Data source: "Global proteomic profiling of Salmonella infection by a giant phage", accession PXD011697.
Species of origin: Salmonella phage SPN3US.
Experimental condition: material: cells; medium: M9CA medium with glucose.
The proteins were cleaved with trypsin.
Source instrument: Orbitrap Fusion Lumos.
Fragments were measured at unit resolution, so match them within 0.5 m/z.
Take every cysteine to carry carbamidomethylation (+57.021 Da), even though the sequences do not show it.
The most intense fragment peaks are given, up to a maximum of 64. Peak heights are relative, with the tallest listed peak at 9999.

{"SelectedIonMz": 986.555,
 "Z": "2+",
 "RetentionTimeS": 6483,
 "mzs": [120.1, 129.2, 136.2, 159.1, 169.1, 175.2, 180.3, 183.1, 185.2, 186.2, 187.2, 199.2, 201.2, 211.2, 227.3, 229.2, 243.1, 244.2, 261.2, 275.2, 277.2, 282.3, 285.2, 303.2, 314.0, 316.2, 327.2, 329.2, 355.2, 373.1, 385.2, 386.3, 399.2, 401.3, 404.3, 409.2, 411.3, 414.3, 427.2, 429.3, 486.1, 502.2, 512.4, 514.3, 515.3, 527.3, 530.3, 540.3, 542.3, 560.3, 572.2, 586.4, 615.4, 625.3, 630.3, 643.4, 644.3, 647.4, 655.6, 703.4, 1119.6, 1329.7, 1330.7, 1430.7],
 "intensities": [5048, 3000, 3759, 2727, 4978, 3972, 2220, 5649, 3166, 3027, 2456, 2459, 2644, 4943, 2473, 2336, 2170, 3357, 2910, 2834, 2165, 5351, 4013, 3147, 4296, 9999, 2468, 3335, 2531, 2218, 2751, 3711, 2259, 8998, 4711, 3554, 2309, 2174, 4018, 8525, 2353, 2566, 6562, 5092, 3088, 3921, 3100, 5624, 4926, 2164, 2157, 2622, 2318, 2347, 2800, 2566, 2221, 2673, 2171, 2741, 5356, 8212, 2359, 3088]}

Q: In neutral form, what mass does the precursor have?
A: The expression (m/z − 1.00728) × 2 evaluates to 1971.095 Da.

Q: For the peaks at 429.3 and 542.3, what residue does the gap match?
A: Spacing 113.0 -> leucine or isoleucine (L/I), residue mass 113.1.

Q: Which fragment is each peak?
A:
* 175.2 = y1
* 303.2 = y2
* 1119.6 = y9
* 560.3 = y9++
* 1329.7 = y11
* 1430.7 = y12
* 211.2 = b2
* 282.3 = b3
* 429.3 = b4
* 542.3 = b5
* 643.4 = b6
* 285.2 = y2-H2O
* 385.2 = y3-NH3
* 411.3 = b4-H2O
* 625.3 = b6-H2O
* 183.1 = a2
* 401.3 = a4
* 615.4 = a6
* 120.1 = imm(F)
* 159.1 = imm(W)
* 1330.7 = y11 isotope

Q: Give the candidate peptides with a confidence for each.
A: LPAFITPLPSSLWFVQR 0.99

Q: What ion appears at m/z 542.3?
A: It is b5 at m/z 542.3: the first 5 residues (LPAFI), charge 1+.